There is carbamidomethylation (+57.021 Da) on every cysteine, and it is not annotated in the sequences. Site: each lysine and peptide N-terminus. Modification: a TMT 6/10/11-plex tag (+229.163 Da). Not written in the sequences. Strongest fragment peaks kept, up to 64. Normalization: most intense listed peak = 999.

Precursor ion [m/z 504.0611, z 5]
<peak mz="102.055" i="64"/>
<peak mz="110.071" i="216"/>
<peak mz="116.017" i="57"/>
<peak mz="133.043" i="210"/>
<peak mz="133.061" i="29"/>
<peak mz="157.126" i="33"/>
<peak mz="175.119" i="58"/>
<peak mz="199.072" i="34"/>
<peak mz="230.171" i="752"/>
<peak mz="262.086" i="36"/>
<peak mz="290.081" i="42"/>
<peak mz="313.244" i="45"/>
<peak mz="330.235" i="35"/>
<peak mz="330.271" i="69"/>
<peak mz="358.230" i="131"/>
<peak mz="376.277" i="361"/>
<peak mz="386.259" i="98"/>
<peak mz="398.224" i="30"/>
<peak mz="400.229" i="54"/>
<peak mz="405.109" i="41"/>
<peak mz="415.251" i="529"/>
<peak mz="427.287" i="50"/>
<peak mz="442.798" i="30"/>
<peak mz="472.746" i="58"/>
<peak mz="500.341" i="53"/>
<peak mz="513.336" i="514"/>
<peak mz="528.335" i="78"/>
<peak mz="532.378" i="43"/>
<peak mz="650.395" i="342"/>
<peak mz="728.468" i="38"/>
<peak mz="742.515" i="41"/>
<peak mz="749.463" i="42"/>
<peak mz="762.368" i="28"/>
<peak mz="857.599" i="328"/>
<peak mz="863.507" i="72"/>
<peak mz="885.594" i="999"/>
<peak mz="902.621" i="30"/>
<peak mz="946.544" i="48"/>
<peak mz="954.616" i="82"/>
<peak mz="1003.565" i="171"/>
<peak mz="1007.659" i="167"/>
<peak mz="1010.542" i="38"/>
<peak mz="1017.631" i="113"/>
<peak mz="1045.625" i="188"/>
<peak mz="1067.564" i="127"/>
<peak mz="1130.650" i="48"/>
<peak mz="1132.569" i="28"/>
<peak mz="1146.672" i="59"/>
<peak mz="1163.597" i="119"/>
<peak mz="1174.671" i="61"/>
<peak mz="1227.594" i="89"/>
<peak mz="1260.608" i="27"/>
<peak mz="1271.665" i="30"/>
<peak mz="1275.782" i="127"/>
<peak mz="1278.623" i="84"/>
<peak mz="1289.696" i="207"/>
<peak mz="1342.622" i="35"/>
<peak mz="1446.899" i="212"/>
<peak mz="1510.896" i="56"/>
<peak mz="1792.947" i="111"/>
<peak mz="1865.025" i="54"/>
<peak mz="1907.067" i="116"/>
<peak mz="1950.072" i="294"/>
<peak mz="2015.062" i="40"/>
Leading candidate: QGLKCEDCGM(+15.99)NVHHK (near certain, 99%)
Chemical formula: C96[13C]12H177N28[15N]3O31S3
Monoisotopic mass: 2515.2703 Da
Error: -0.5 ppm
Explained intensity: 74%
Protein match: Protein kinase C delta type (PRKCD, Q05655)
Residues: 257-271
Taxon: Homo sapiens
Observed mass: 2515.269 Da
Order not shown by the fragments: none
Peak assignments:
102.055 → Imm-E
110.071 → Imm-H
133.043 → Imm-C(cam)
230.171 → intact tag
262.086 → internal M(+15.99)N
290.081 → internal CE
330.235 → a1
358.230 → b1
376.277 → y1
398.224 → b2-NH3
405.109 → internal CED
415.251 → b2
500.341 → a3
513.336 → y2
528.335 → b3
650.395 → y3
749.463 → y4
762.368 → internal KCED
857.599 → a4
863.507 → y5
885.594 → b4
946.544 → y6-CH4SO
1003.565 → y7-CH4SO
1010.542 → y6
1017.631 → a5
1045.625 → b5
1067.564 → y7
1146.672 → a6
1163.597 → y8-CH4SO
1174.671 → b6
1227.594 → y8
1278.623 → y9-CH4SO
1289.696 → b7
1342.622 → y9

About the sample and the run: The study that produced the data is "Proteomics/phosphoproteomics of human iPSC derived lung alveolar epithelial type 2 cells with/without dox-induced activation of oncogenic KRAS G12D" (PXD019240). Sampled organism(s): Homo sapiens. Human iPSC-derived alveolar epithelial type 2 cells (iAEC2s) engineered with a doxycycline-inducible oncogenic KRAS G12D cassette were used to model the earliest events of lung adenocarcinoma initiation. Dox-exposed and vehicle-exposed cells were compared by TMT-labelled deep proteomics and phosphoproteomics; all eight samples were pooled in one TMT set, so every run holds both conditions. The sample: strain: iPSC line with NKX2-1 GFP and SFTPC tdTomato reporters; material: iPSC-derived alveolar epithelial type 2 cells; genotype: doxycycline-inducible KRAS G12D in AAVS1; extract: whole proteome; tmt mix: doxycycline vs vehicle. The protease used was trypsin. Spectra were acquired on Q Exactive HF-X. Charge deconvolution was applied to those fragments whose charge was readable.